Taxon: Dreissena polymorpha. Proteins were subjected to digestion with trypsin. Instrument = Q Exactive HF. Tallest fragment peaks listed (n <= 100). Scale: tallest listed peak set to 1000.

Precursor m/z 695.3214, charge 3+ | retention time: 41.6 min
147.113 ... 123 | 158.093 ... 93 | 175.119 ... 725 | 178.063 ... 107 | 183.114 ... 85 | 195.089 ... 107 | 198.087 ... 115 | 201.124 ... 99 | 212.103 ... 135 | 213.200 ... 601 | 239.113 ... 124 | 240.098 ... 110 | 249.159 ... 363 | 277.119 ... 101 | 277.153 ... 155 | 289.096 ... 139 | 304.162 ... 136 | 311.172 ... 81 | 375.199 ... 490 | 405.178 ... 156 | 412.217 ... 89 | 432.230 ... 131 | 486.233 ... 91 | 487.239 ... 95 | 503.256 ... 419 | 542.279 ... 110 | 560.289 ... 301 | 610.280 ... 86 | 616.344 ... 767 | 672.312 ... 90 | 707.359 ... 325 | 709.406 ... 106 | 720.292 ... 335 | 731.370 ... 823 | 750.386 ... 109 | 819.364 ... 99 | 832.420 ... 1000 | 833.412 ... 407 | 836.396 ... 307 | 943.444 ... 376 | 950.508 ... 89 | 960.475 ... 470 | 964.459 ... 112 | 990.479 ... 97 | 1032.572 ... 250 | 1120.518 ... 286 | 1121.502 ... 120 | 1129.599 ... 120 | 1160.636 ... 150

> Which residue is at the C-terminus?
Residue: arginine (R).

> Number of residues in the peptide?
17 residues long.

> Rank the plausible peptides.
KATMQFEQC(cam)QTDLQAER - very high

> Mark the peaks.
158.093: y1-NH3
175.119: y1
183.114: b2-NH3
277.119: FE internal
289.096: QC(cam) internal
304.162: y2
375.199: y3
405.178: QFE internal
432.230: b4
486.233: y4-NH3
503.256: y4
542.279: b5-H2O
560.289: b5
616.344: y5
707.359: b6
731.370: y6
819.364: b7-NH3
832.420: y7
836.396: b7
943.444: y8-NH3
960.475: y8
964.459: b8
1120.518: y9

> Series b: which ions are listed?
b4, b5, b6, b7 and b8.

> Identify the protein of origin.
Myosin motor domain-containing protein (DPMN_026642, A0A9D4RDQ0), residues 1654 to 1670.